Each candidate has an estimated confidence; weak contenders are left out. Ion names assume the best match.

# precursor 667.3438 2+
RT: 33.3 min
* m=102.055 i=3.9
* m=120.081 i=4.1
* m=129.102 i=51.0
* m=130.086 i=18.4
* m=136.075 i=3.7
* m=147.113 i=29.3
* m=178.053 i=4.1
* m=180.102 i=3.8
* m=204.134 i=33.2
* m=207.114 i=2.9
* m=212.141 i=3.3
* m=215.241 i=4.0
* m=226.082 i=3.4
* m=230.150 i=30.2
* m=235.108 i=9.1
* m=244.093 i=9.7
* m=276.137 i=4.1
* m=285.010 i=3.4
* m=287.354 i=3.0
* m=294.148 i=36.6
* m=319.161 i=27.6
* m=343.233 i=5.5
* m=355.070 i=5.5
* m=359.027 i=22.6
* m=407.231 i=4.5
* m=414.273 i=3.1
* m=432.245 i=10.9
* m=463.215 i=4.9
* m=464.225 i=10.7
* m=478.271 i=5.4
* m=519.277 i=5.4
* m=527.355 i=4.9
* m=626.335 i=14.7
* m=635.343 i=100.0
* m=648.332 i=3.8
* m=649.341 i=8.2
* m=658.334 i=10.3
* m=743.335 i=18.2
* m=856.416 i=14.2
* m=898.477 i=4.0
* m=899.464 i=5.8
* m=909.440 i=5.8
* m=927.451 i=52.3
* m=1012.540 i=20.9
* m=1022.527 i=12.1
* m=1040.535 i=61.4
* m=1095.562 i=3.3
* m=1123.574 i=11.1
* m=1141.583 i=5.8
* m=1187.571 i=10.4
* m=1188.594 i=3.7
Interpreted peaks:
mz,ion
147.113,y(1) +K
294.148,y(2) +M(+15.99)
407.231,y(3) +L
478.271,y(4) +A
244.093,b(2) +EN
743.335,b(6)
856.416,b(7) +I
927.451,b(8) +A
464.225,b(8)²⁺
1040.535,b(9) +L
1187.571,b(10) +M(+15.99)
129.102,y(1)-H2O
130.086,y(1)-NH3
230.150,y(2)-CH4SO
276.137,y(2)-H2O
343.233,y(3)-CH4SO
414.273,y(4)-CH4SO
527.355,y(5)-CH4SO
226.082,b(2)-H2O
909.440,b(8)-H2O
1022.527,b(9)-H2O
1123.574,b(10)-CH4SO
102.055,a(1)
1012.540,a(9)
635.343,precursor-CH4SO²⁺
658.334,precursor-H2O²⁺
Likeliest peptide: ENLDRDIALM(+15.99)K
Est. probability: 99%
Mods: oxidation on M10
Calculated monoisotopic mass: 1332.6708 Da
Precursor mass error: +1.7 ppm
Backbone bonds with an ion: 6 of 10
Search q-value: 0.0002
Residues the ladder does not order: E1-N2, L3-D6

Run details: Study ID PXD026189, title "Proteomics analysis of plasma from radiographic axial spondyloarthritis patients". The sample was prepared from Homo sapiens. Conditions of this sample: material: depleted plasma; treatment: adalimumab; clinical group: axial spondyloarthritis, non-responder. Proteins were proteolysed with trypsin. Data acquired on Q Exactive HF.